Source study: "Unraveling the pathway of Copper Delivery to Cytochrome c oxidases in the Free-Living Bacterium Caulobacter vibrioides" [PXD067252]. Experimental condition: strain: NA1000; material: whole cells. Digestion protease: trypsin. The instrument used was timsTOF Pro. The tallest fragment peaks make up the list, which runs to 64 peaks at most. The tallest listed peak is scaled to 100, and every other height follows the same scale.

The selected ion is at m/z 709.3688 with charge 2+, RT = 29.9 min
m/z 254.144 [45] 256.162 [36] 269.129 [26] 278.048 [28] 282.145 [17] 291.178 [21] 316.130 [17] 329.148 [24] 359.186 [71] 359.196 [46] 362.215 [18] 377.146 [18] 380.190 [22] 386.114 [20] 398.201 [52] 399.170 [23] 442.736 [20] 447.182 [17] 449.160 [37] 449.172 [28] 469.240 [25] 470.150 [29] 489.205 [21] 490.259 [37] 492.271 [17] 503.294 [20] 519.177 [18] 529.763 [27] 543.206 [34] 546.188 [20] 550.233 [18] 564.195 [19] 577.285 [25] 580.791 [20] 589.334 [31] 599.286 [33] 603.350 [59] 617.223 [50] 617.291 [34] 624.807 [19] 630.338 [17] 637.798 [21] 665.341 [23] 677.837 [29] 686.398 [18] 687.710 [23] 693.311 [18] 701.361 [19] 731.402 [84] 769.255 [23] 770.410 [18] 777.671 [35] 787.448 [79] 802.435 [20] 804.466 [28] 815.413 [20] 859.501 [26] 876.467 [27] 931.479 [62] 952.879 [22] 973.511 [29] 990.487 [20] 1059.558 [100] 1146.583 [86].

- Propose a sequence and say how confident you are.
  ASLSGAQ(deam)AQLEVSR - 98%

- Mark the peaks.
  - y4, 490.259
- y5, 603.350
- y6, 731.402
- y7, 802.435
- y8, 931.479
- y10, 1059.558
- y11, 1146.583
- y12²⁺, 630.338
- b4, 359.196
- y13-NH3²⁺, 665.341
- b5-H2O, 398.201
- b6-H2O, 469.240
- internal Q(deam)AQ, 329.148

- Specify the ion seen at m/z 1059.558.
  m/z 1059.558, ion y10, the last 10 residues (GAQAQLEVSR), charge 1+.

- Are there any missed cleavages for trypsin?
  Missed cleavages: none.

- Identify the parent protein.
  Type I secretion outer membrane protein rsaFb (rsaFb, A0A0H3C7S5), residues 199 to 212.